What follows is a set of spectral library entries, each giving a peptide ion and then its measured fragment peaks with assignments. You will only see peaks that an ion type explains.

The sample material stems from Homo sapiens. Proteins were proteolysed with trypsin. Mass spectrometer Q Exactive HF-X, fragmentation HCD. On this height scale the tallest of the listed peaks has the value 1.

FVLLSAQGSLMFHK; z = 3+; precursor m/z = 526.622
[110.072, 0.130] <imm. H>
[120.081, 1.000] <imm. F>
[129.103, 0.163] <y1-H2O>
[130.087, 0.055] <y1-NH3>
[131.082, 0.052] <int. SA-CO>
[147.113, 0.142] <y1>
[159.077, 0.056] <int. SA>
[173.128, 0.038] <int. LS-CO>
[183.113, 0.029] <int. LS-H2O>
[185.165, 0.038] <int. VL-CO>
[199.181, 0.299] <int. LL-CO>
[200.103, 0.036] <int. AQ>
[201.124, 0.069] <int. LS>
[213.160, 0.046] <int. VL>
[219.149, 0.642] <a2>
[227.176, 0.122] <int. LL>
[247.144, 0.263] <b2>
[266.161, 0.039] <y2-H2O>
[284.171, 0.111] <y2>
[285.134, 0.025] <int. FH>
[296.196, 0.039] <int. LLS-H2O>
[314.207, 0.030] <int. LLS>
[360.228, 0.054] <b3>
[386.201, 0.020] <int. QGSL>
[431.240, 0.063] <y3>
[465.240, 0.024] <y8-H2O++>
[465.728, 0.053] <y8-NH3++>
[474.242, 0.023] <y8++>
[509.758, 0.038] <y9++>
[544.766, 0.021] <y10-NH3++>
[553.274, 0.078] <y10++>
[562.279, 0.048] <y4>
[609.818, 0.036] <y11++>
[666.360, 0.039] <y12++>
[675.361, 0.019] <y5>
[762.393, 0.042] <y6>
[819.418, 0.169] <y7>
[930.457, 0.056] <y8-NH3>
[947.473, 0.045] <y8>
[1018.510, 0.056] <y9>
[1105.544, 0.134] <y10>
Probability: 99%